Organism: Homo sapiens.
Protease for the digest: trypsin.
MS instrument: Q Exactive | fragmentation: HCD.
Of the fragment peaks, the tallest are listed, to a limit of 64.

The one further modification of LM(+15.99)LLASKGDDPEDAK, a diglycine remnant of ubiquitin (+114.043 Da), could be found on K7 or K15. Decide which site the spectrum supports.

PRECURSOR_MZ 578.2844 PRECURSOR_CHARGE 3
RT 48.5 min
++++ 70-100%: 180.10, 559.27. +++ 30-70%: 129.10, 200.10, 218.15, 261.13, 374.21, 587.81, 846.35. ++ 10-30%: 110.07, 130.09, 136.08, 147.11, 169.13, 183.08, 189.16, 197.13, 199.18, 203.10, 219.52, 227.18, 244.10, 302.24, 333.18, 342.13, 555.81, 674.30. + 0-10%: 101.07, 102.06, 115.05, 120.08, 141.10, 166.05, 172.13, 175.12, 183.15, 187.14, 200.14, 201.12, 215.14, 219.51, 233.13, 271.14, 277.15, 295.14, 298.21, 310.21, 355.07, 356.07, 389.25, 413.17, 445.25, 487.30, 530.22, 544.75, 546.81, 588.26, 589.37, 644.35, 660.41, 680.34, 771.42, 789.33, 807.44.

For y2 at 218.15, y5 at 559.27 and y8 at 846.35, K7 gives a match and placement on K15 gives none. site: K7 | peptide: LM(+15.99)LLASK(+114.04)GDDPEDAK.

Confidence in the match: 99%
Annotated peaks: 102.06 -> imm E, 129.10 -> y1-18, 130.09 -> y1-17, 147.11 -> y1, 197.13 -> b2-64, 200.14 -> y2-18, 201.12 -> y2-17, 218.15 -> y2, 233.13 -> a2, 261.13 -> b2, 298.21 -> internal LLA, 310.21 -> b3-64, 333.18 -> y3, 342.13 -> internal DPE, 374.21 -> b3, 413.17 -> internal PEDA, 445.25 -> internal M(+15.99)LLA, 487.30 -> b4, 530.22 -> internal K(+114.04)GDD, 544.75 -> y9^2, 559.27 -> y5, 588.26 -> y10^2, 674.30 -> y6, 789.33 -> y7, 846.35 -> y8